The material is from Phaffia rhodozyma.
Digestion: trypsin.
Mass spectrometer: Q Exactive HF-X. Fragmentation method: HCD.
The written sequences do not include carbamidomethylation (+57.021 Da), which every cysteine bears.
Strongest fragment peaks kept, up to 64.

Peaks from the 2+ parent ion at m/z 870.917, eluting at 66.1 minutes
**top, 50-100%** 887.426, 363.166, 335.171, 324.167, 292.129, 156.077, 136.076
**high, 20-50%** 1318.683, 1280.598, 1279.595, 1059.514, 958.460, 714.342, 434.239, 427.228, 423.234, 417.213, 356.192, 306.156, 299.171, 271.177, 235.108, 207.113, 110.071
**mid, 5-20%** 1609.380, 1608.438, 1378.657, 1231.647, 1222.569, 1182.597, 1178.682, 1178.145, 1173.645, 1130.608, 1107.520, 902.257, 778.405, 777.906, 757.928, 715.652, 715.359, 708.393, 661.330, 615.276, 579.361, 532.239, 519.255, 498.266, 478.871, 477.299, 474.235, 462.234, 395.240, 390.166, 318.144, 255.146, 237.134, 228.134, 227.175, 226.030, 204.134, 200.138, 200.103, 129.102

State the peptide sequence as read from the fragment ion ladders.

Neutral precursor mass: 1739.819 Da, from m/z 870.917 at charge 2+.

The y ions, taken from the C-terminus, build up from water plus a proton (19.018):
y1 156.077: +137.059 = H
y2 255.146: +99.069 = V
y3 356.192: +101.046 = T
y4 427.228: +71.036 = A
y5 498.266: +71.038 = A
y6 661.330: +163.064 = Y
y8 887.426: +226.096 = tentatively E + P, order unknown
y9 958.460: +71.034 = A
y10 1059.514: +101.054 = T
y11 1222.569: +163.055 = Y
y12 1279.595: +57.026 = G
y13 1378.657: +99.062 = V
MH+ minus the last y ion: 362.17 = a gap that this step does not resolve

Here is the b series, read from the N-terminus and starting from a proton (1.007):
b2 235.108: +234.101 = tentatively A + Y, or F + S, or H + P, order unknown
b3 292.129: +57.021 = G
b4 363.166: +71.037 = A
b5 462.234: +99.068 = V
b6 519.255: +57.021 = G

What the steps support is {234.101}GAVGYTA{226.096}YAATVH; they leave the rest open.

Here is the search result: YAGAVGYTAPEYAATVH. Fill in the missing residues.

234.101: YA, 234.100 by calculation
226.096: PE, 226.095 by calculation
The whole peptide comes to 1739.816 Da, against 1739.819 measured.

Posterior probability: 0.99
Labelled peaks: 110.071 is H immonium, 136.076 is Y immonium, 156.077 is y1, 200.103 is AGA internal, 207.113 is a2, 228.134 is GAV internal, 235.108 is b2, 237.134 is y2-H2O, 255.146 is y2, 292.129 is b3, 299.171 is AGAV internal, 335.171 is a4, 356.192 is y3, 363.166 is b4, 390.166 is PEY internal, 427.228 is y4, 434.239 is a5, 462.234 is b5, 498.266 is y5, 519.255 is b6, 532.239 is PEYAA internal, 661.330 is y6, 887.426 is y8, 958.460 is y9, 1059.514 is y10, 1222.569 is y11, 1279.595 is y12, 1280.598 is y12+i, 1378.657 is y13